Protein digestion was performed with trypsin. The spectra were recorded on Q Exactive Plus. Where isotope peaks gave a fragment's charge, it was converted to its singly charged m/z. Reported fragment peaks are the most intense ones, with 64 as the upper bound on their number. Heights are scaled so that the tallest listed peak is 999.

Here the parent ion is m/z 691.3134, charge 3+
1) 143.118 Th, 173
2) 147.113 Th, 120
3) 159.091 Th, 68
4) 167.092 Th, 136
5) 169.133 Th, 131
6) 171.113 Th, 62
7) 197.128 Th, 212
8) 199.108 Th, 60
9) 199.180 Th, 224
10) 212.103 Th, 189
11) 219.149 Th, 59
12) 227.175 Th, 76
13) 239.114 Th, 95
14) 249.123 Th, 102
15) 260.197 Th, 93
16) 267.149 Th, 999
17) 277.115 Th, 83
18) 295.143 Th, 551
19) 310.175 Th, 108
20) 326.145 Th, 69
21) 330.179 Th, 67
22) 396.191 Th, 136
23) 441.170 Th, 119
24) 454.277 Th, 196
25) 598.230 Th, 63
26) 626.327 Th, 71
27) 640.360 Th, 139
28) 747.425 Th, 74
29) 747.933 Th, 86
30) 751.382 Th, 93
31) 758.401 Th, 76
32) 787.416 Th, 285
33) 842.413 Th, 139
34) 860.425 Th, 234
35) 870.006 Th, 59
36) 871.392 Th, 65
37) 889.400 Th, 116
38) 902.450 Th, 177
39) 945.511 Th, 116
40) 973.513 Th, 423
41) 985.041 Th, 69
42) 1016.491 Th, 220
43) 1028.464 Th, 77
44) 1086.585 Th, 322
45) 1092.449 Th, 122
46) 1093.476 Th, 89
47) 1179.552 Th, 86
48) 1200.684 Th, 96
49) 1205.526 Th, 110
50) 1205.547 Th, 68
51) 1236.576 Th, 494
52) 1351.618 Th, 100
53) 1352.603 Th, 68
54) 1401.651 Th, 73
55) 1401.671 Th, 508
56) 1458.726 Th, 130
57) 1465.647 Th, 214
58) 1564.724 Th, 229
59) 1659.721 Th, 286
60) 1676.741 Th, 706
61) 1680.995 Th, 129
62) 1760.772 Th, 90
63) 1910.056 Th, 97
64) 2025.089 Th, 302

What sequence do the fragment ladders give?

The precursor's neutral mass is 2070.918 Da, given m/z 691.3134 and charge 3+.

From a start of water plus a proton (19.018), the y ions read from the C-terminal end:
y1 147.113: +128.095 = K
y2 260.197: +113.084 = L/I
y ion 454.277: +194.080 = a gap (could be G + H, in either order)
y ion 640.360: +186.083 = W
y ion 902.450: +262.090 = a gap (could be D + F, or M + M, in either order)
y ion 1016.491: +114.041 = N
y ion 1179.552: +163.061 = Y
y ion 1236.576: +57.024 = G
y ion 1465.647: +229.071 = a gap (could be D + N, in either order)
y ion 1676.741: +211.094 = a gap (could be N + P, in either order)
Delta (MH+ - last y): 395.18 = residues left unassigned

From the N-terminus, the b series, with one proton (1.007) as its origin:
b2 295.143: +294.136 = tentatively F + F
b3 396.191: +101.048 = T

These singly charged ions give only part of the sequence: [gap 294.136]T[gap 211.094][gap 229.071]GYN[gap 262.090]W[gap 194.080]LK. L = Leu or Ile.

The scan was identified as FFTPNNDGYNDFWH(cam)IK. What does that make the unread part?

The gap of 294.136 is FF, calculated 294.137.
The gap of 211.094 is PN, calculated 211.096.
The gap of 229.071 is ND, calculated 229.070.
The gap of 262.090 is DF, calculated 262.095.
The gap of 194.080 is H(cam), calculated 194.080.
Total: 2070.922 Da calculated, 2070.918 Da from the precursor.

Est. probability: 90%
Fragment ions: a2 at 267.149 | y13 at 1676.741 | b2 at 295.143 | y9 at 1236.576 | y13-NH3 at 1659.721 | y7 at 1016.491 | y11 at 1465.647 | y3 at 454.277 | int(PN) at 212.103 | y6 at 902.450 | y4 at 640.360 | b3 at 396.191 | y1 at 147.113 | int(PNND) at 441.170 | y14²⁺ at 889.400 | int(FT) at 249.123 | y2 at 260.197 | y14-NH3 at 1760.772 | y8 at 1179.552 | int(PNN) at 326.145 | imm(W) at 159.091 | int(TP-CO) at 171.113 | int(TP) at 199.108